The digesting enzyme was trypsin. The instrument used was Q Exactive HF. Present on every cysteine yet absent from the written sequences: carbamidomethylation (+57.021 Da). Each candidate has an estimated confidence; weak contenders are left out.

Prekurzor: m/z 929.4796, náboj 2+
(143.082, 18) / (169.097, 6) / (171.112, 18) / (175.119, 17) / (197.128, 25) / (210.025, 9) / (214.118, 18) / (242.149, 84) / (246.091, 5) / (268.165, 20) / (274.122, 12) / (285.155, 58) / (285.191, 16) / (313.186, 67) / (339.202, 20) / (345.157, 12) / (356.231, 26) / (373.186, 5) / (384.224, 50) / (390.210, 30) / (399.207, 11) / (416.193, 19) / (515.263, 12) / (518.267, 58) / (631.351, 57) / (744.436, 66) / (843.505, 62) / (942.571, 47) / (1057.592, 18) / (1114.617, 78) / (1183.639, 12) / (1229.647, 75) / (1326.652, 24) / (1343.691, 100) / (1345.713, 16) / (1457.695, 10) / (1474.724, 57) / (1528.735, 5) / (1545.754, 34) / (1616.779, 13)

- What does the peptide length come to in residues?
  18 residues long.

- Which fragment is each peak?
  y1+	175.119
y3+	390.210
y4+	518.267
y5+	631.351
y6+	744.436
y7+	843.505
y8+	942.571
y9+	1057.592
y10+	1114.617
y11+	1229.647
y12+	1343.691
y13+	1474.724
y14+	1545.754
b2+	143.082
b3+	242.149
b4+	313.186
b5+	384.224
b6+	515.263
y3-NH3+	373.186
y12-NH3+	1326.652
y13-NH3+	1457.695
y14-NH3+	1528.735
a4+	285.191
a5+	356.231
int AV	171.112
int MN	246.091
int AAM	274.122

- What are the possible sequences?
  AAVAAMNN[Deamidated]GDVVLLQNTR
Confidence in the match: secure

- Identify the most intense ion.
  m/z 1343.691 represents y12+, namely the last 12 residues (NNGDVVLLQNTR), charge 1+.

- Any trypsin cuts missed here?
  Missed cleavages: none.